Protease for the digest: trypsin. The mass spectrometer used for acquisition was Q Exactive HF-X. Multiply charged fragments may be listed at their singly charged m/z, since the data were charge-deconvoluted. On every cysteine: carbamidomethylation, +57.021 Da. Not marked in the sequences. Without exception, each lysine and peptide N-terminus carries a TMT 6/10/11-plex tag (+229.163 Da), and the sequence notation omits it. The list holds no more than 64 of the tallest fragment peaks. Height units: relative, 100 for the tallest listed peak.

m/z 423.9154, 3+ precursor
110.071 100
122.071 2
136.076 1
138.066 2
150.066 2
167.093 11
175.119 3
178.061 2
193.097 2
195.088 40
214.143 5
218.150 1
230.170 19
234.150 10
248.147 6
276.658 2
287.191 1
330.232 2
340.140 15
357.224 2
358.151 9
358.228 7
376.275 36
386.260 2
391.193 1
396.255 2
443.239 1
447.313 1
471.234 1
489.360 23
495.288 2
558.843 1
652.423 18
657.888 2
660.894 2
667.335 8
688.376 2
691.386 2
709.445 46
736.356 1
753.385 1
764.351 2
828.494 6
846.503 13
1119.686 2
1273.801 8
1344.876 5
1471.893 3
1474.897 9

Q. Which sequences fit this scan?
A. QHGDNLK (confidence 99%)

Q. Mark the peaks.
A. 376.28 y1 | 489.36 y2 | 358.23 b1 | 495.29 b2 | 248.15 b2^2 | 276.66 b3^2 | 667.34 b4 | 391.19 b5^2 | 764.35 b5-NH3 | 330.23 a1 | 167.09 int. HG-CO | 195.09 int. HG | 110.07 imm. H | 230.17 cleaved tag